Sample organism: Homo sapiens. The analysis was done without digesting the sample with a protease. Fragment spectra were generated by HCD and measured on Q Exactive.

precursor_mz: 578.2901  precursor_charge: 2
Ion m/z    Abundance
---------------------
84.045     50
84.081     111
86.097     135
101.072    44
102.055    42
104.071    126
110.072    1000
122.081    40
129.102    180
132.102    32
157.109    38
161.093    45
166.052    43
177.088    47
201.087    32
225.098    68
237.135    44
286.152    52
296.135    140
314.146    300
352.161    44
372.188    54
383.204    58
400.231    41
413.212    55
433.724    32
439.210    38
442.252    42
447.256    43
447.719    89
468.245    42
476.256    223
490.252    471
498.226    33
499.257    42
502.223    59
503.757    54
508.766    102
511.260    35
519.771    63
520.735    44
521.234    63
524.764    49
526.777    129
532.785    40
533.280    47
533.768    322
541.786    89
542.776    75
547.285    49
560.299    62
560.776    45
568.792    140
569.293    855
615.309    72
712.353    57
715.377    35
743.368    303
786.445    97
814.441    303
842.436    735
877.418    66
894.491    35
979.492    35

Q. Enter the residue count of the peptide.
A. Peptide length = 10 residues.

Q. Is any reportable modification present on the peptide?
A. No modification to report.

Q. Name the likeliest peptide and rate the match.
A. {"RESELQVHSA": "99%"}

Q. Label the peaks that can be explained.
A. 84.045 = immonium E-H2O, 86.097 = immonium L/I, 101.072 = immonium Q, 102.055 = immonium E, 110.072 = immonium H, 177.088 = y2+, 225.098 = int(HS), 237.135 = int(VH), 286.152 = b2+, 296.135 = y3-H2O+, 314.146 = y3+, 372.188 = b6++, 413.212 = y4+, 490.252 = b8++, 502.223 = b4+, 524.764 = b9-H2O++, 533.768 = b9++, 615.309 = b5+, 715.377 = a6+, 743.368 = b6+, 814.441 = a7+, 842.436 = b7+, 979.492 = b8+